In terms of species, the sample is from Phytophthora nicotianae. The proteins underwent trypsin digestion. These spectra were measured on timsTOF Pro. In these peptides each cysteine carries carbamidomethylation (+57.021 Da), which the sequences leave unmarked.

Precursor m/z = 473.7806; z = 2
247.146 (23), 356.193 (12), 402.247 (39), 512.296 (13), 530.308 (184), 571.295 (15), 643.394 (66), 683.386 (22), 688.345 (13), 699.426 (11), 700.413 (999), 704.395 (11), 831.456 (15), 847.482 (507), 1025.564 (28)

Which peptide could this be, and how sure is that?
VFGIQNLR
Confidence in the match: almost certain, 99%
Also possible: nothing close

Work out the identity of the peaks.
b2 247.146
IQN internal 356.193
y3 402.247
y4-H2O 512.296
y4 530.308
y5 643.394
y6-NH3 683.386
y6 700.413
y7 847.482

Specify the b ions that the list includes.
b2.

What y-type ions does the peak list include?
y3, y4, y5, y6 and y7.

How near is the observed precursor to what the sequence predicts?
Calculated m/z: 473.7771; error: +7.4 ppm.

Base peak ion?
Assignment for m/z 700.413: y6, i.e. the last 6 residues (GIQNLR), charge 1+.